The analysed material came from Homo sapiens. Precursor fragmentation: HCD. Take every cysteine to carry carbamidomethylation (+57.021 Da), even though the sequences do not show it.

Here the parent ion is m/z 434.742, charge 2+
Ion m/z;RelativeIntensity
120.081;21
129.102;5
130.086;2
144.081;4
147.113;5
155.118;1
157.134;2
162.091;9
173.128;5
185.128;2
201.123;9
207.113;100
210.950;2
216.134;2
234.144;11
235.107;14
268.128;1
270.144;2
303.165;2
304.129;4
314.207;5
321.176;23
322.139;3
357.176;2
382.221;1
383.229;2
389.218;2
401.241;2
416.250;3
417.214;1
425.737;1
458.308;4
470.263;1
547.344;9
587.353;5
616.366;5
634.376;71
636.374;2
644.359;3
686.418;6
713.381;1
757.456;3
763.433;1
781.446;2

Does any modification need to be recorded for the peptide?
No, there is none to report.

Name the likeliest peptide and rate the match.
SFSLLSSK
Assignment confidence: almost certain

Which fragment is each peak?
120.081 (Imm-F), 129.102 (y1-H2O+), 130.086 (y1-NH3+), 147.113 (y1+), 173.128 (SL-CO internal), 201.123 (SL internal), 207.113 (a2+), 216.134 (y2-H2O+), 234.144 (y2+), 235.107 (b2+), 303.165 (y3-H2O+), 304.129 (b3-H2O+), 314.207 (SLL internal), 321.176 (y3+), 322.139 (b3+), 382.221 (y7-H2O++), 401.241 (SLLS internal), 416.250 (y4-H2O+), 417.214 (b4-H2O+), 425.737 (parent-H2O++), 547.344 (y5+), 616.366 (y6-H2O+), 634.376 (y6+), 763.433 (y7-H2O+), 781.446 (y7+)

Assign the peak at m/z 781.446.
You are looking at y7+ at m/z 781.446, which corresponds to the last 7 residues (FSLLSSK), charge 1+.